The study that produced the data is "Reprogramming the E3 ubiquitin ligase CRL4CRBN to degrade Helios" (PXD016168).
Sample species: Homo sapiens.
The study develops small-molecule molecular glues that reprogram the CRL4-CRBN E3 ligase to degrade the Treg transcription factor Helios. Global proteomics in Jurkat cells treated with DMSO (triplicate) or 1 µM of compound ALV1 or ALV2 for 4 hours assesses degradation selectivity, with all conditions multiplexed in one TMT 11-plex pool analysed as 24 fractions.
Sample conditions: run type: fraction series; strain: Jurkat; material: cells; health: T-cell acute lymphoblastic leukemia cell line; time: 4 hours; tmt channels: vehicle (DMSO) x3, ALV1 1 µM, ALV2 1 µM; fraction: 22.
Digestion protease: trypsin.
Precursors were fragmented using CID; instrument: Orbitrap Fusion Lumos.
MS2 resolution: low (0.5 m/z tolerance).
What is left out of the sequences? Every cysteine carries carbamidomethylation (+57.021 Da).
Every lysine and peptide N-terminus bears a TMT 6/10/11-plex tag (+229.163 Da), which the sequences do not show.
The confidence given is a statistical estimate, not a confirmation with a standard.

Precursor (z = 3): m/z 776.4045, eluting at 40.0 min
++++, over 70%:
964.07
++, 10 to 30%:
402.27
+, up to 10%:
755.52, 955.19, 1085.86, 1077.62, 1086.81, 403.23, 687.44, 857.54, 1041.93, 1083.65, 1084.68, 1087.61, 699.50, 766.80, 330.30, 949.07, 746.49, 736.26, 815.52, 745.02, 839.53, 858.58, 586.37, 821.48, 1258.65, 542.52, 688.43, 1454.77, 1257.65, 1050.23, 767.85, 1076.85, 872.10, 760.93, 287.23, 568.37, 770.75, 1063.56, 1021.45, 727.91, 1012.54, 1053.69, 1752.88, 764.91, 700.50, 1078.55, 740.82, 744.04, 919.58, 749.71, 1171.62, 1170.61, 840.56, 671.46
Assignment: GDPSIASPVSSPCRPVSSAAR
Estimated probability: 0.99
Could also be: none
PTMs: only the fixed ones | Calculated mass: 2326.1902 Da | Mass error: +0.6 ppm | Bonds covered: 6 of 20 | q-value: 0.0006 | Observed mass: 2326.192 Da | Residues the ladder does not order: P3-S4, A6-S7, P8-A19, A20-R21
Annotation: y14^2+ = 736.26 | b1 = 287.23 | b2 = 402.27 | b4 = 586.37 | b5 = 699.50 | b7 = 857.54 | b19^2+ = 1041.93 | y10-NH3 = 1083.65 | b7-H2O = 839.53 | b2 isotope = 403.23 | b5 isotope = 700.50 | b7-H2O isotope = 840.56 | b7 isotope = 858.58